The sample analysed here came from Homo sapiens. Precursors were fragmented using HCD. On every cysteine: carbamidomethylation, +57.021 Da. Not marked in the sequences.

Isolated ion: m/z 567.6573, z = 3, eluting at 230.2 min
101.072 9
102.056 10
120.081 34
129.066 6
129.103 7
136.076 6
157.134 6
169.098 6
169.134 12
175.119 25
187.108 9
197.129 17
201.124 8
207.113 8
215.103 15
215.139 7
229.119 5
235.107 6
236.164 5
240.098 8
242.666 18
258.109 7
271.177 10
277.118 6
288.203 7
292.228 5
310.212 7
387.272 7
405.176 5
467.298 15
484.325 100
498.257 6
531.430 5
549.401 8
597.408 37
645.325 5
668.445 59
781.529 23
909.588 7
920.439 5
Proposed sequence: VDLTSFEQLALPVLR (prob. 0.99)
Explained intensity: 90%; Cleavages seen: 9 of 14; Protein match: Cancer-related nucleoside-triphosphatase (NTPCR, Q9BSD7); Organism: Homo sapiens; Measured neutral mass: 1699.950 Da
Interpreted peaks:
101.072 9 Imm-Q
102.056 10 Imm-E
120.081 34 Imm-F
129.066 6 ?
129.103 7 ?
136.076 6 ?
157.134 6 ?
169.098 6 ?
169.134 12 int. PV-CO
175.119 25 y_1
187.108 9 a_2
197.129 17 int. PV
201.124 8 int. DL-CO
207.113 8 int. SF-CO
215.103 15 b_2
215.139 7 int. LT
229.119 5 int. DL
235.107 6 int. SF
236.164 5 ?
240.098 8 int. EQ-H2O
242.666 18 y_4++
258.109 7 int. EQ
271.177 10 y_2-NH3
277.118 6 int. FE
288.203 7 y_2
292.228 5 ?
310.212 7 int. LPV
387.272 7 y_3
405.176 5 int. FEQ
467.298 15 y_4-NH3
484.325 100 y_4
498.257 6 b_5-H2O
531.430 5 ?
549.401 8 ?
597.408 37 y_5
645.325 5 b_6-H2O
668.445 59 y_6
781.529 23 y_7
909.588 7 y_8
920.439 5 b_8